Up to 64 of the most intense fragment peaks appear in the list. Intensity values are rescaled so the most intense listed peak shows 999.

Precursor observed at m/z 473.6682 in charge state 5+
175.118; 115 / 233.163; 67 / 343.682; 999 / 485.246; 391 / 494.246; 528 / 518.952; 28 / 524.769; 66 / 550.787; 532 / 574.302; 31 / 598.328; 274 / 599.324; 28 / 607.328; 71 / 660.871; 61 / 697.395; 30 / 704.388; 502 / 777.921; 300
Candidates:
1) ARQELVLFSTLRPEHIDLAR	0.90
Calculated monoisotopic mass: 2363.3074 Da
Mass error: -1.2 ppm
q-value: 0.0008
Source protein: DNA helicase-related protein (PP_3691, Q88GN0)
Precursor neutral mass: 2363.305 Da
Fragment annotation:
- 704.388: y12²⁺
- 485.246: b4
- 777.921: y13²⁺
- 598.328: b5
- 175.118: y1
- 660.871: y11²⁺
- 697.395: b6
- 518.952: y13³⁺

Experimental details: Species sampled: Pseudomonas putida KT2440. Sample details: strain: PaW85 (KT2440 isogenic); material: whole cells; genotype: rluA deletion; medium: M9 glucose + casamino acids; time: mid-log phase. Protease used: trypsin. Spectra from LTQ Orbitrap XL.